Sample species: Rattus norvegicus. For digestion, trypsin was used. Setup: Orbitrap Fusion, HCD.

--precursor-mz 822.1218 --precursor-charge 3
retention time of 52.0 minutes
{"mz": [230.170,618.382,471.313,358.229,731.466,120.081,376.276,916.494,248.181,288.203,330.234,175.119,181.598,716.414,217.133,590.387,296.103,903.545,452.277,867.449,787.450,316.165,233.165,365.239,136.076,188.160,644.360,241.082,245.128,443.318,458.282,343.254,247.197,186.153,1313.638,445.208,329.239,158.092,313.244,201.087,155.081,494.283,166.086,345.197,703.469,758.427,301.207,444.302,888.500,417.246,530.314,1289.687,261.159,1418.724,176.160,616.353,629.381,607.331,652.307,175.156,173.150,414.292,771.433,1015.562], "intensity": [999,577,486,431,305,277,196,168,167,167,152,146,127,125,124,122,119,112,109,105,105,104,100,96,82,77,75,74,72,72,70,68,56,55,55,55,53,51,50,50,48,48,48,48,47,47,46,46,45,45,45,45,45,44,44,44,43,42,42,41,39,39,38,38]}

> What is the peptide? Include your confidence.
(tmt)-QLFIPFAEAEADK(tmt)EELR (high, 99%)

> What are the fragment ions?
m/z 175.119: y1
m/z 288.203: y2
m/z 417.246: y3
m/z 903.545: y5
m/z 452.277: y5²⁺
m/z 1289.687: y9
m/z 1418.724: y10
m/z 867.449: y13²⁺
m/z 358.229: b1
m/z 471.313: b2
m/z 618.382: b3
m/z 731.466: b4
m/z 158.092: y1-NH3
m/z 1015.562: b14-H2O²⁺
m/z 330.234: a1
m/z 443.318: a2
m/z 590.387: a3
m/z 703.469: a4
m/z 201.087: internal AE
m/z 217.133: internal PF-CO
m/z 233.165: internal LF-CO
m/z 245.128: internal PF
m/z 261.159: internal LF
m/z 316.165: internal PFA
m/z 445.208: internal PFAE
m/z 616.353: internal K(tmt)EE
m/z 120.081: imm. F
m/z 230.170: intact tag

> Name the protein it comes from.
Rab proteins geranylgeranyltransferase component A (Chml, A0A8I6AAJ7), residues 527 to 543.